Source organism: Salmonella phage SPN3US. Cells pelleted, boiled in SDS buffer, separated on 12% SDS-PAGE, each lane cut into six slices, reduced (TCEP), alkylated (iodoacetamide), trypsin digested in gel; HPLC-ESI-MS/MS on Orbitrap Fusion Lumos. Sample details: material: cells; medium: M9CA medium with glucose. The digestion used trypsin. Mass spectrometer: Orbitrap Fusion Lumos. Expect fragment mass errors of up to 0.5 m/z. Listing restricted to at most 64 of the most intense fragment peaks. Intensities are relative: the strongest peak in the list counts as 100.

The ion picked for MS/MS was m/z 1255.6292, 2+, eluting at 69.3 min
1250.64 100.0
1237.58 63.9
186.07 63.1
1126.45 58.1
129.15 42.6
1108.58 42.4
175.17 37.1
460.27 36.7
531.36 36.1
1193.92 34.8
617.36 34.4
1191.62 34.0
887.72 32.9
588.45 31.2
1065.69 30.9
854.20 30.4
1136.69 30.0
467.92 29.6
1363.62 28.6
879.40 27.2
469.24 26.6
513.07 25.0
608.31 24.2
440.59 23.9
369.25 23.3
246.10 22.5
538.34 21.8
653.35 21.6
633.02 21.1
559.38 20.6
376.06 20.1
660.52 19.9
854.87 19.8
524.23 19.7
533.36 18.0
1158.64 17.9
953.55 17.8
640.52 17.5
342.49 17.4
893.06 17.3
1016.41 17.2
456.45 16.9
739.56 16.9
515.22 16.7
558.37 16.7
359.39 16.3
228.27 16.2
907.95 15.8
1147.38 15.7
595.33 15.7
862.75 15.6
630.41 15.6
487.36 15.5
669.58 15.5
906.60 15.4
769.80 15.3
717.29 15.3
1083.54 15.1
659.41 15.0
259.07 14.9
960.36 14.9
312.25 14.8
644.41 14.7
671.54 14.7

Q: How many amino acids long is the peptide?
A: 23 residues in total.

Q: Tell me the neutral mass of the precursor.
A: Taking the proton mass 1.00728 off the m/z and then multiplying by 2 gives 2509.244 Da.

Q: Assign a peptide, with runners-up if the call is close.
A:
1. DTGKEQEVM(+15.99)IIGGASVYQQTLAR	secure

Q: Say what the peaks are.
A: {"y1": 175.17, "y3": 359.39, "y4": 460.27, "y5": 588.45, "y7": 879.40, "y9": 1065.69, "y10": 1136.69, "y11": 1193.92, "y12": 1250.64, "y13": 1363.62, "b5": 531.36, "b6": 659.41, "b8": 887.72, "y2-H2O": 228.27, "b9-H2O": 1016.41, "y2 or a3": 246.10}

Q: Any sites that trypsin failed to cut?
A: Cleavage was missed after K4, for a total of 1.

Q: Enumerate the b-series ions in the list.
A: b5, b6 and b8.

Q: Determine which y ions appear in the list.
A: y1, y3, y4, y5, y7, y9, y10, y11, y12 and y13.